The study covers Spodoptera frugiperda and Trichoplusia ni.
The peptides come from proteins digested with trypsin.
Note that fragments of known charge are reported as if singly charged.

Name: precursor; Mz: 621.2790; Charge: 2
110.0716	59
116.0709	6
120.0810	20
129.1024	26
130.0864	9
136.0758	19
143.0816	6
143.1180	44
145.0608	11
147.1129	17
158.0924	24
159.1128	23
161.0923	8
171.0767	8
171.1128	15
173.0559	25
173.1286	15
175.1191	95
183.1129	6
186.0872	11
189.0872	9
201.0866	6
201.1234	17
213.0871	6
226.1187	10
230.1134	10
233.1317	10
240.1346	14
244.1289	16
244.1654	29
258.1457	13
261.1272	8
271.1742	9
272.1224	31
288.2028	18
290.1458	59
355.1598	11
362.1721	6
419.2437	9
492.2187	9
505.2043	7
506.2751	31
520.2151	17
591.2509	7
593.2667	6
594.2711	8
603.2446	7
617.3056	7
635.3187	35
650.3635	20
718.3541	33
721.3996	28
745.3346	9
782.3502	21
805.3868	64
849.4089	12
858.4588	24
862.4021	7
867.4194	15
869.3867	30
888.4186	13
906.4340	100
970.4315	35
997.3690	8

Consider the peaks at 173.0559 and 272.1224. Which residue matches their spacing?
Taking the difference yields 99.0665, in agreement with valine (V), residue mass 99.0684.

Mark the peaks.
  175.1191 y1 +R
  288.2028 y2 +L
  419.2437 y3 +M
  506.2751 y4 +S
  635.3187 y5 +E
  782.3502 y6 +M[Oxidation]
  869.3867 y7 +S
  970.4315 y8 +T
  173.0559 b2 +DG
  272.1224 b3 +V
  158.0924 y1-NH3
  271.1742 y2-NH3
  617.3056 y5-H2O
  718.3541 y6-CH4SO
  805.3868 y7-CH4SO
  906.4340 y8-CH4SO
  355.1598 b4-H2O
  145.0608 a2
  244.1289 a3
  240.1346 internal GVT-H2O
  258.1457 internal GVT

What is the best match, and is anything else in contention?
DGVTSM[Oxidation]ESMLR
Conf.: 99%